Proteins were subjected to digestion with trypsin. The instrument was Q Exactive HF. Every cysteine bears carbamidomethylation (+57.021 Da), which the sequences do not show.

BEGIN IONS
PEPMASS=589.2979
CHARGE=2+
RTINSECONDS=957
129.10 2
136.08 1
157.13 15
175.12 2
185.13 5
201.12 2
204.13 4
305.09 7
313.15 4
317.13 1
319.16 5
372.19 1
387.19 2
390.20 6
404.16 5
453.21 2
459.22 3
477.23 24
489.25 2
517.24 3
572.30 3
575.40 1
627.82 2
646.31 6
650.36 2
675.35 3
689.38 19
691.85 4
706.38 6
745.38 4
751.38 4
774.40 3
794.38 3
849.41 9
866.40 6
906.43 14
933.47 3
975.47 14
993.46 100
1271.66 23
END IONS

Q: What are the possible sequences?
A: AISGCVLSADGK - very high, 99%

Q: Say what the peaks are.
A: 129.10 y1-H2O | 157.13 a2 | 185.13 b2 | 201.12 IS internal | 204.13 y2 | 305.09 SGC internal | 317.13 GCV internal | 319.16 y3 | 372.19 y4-H2O | 387.19 LSAD internal | 390.20 y4 | 404.16 SGCV internal | 459.22 y5-H2O | 477.23 y5 | 572.30 y6-H2O | 689.38 y7 | 849.41 y8 | 906.43 y9 | 993.46 y10

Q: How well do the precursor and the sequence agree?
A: The m/z calculates to 589.2977, so the error is +0.3 ppm.